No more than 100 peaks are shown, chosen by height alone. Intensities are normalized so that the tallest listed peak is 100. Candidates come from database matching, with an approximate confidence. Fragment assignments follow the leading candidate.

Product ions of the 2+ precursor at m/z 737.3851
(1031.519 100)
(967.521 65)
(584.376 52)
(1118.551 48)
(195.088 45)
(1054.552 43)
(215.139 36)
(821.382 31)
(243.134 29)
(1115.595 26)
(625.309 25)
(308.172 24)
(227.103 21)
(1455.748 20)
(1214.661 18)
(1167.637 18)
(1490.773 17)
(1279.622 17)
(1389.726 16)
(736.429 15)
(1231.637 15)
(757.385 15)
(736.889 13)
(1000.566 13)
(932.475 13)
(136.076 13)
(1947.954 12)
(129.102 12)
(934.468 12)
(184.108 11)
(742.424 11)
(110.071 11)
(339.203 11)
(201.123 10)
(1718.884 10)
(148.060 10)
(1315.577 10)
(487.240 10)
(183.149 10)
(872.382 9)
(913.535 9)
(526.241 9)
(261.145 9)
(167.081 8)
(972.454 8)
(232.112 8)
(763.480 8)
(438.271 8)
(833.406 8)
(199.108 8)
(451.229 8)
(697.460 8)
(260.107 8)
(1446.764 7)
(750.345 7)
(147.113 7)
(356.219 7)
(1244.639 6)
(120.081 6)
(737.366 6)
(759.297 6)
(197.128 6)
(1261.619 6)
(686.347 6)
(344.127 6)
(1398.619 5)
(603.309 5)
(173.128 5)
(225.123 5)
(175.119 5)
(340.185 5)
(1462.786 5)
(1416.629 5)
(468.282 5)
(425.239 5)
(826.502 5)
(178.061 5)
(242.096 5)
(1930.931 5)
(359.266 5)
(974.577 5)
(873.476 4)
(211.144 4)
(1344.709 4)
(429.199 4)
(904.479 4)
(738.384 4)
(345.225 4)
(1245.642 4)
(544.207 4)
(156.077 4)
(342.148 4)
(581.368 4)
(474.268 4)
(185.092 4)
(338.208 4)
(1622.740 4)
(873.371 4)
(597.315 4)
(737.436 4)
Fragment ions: 147.113 = y1 +K, 359.266 = y3 +LV, 584.376 = y5 +PQ, 697.460 = y6 +I, 826.502 = y7 +E, 913.535 = y8 +S, 1000.566 = y9 +S, 1115.595 = y10 +D, 1214.661 = y11 +V, 260.107 = b2 +QM, 129.102 = y1-H2O, 242.096 = b2-H2O, 342.148 = b3-NH3, 544.207 = b5-NH3, 759.297 = b7-H2O, 872.382 = b8-H2O, 873.371 = b8-NH3, 232.112 = a2
Sequence: QMVDSSEIPQLVK
Confidence: almost certain
Other candidates: none in contention
PTMs: none
Formula: C63H108N16O22S
Calculated mass: 1472.7545 Da
Precursor error: +0.8 ppm
Explained intensity: 16%
Bond coverage: 9 of 12
Observed mass: 1472.756 Da
Order taken from the database: Q1-M2, P9-Q10, L11-V12

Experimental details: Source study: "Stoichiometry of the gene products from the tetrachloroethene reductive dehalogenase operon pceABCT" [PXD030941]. The proteins had been digested by trypsin. Spectra from Orbitrap Exploris 480.